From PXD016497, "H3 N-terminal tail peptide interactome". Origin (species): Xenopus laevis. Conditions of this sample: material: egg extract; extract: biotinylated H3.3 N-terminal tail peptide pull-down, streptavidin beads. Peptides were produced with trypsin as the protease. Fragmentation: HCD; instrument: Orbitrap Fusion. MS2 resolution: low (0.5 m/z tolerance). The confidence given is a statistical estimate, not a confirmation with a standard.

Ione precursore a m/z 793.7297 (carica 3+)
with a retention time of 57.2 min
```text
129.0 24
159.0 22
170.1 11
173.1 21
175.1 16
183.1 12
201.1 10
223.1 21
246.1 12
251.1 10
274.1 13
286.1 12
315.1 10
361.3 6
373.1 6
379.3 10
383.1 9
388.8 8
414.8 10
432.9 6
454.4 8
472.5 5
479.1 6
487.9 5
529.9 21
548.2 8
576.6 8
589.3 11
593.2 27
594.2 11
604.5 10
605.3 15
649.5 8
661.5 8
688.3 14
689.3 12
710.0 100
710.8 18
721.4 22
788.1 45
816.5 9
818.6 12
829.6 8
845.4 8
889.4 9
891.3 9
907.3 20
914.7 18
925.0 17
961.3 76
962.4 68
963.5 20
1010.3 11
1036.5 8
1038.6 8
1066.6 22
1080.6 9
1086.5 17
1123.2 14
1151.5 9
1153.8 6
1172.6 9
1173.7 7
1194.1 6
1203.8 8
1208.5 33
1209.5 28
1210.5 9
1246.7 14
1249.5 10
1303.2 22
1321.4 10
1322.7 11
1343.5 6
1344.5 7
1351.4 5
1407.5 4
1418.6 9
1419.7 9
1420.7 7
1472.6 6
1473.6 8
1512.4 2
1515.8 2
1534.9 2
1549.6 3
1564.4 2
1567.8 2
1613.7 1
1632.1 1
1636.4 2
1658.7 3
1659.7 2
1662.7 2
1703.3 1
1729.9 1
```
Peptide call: no confident match
Precursor neutral mass: 2378.167 Da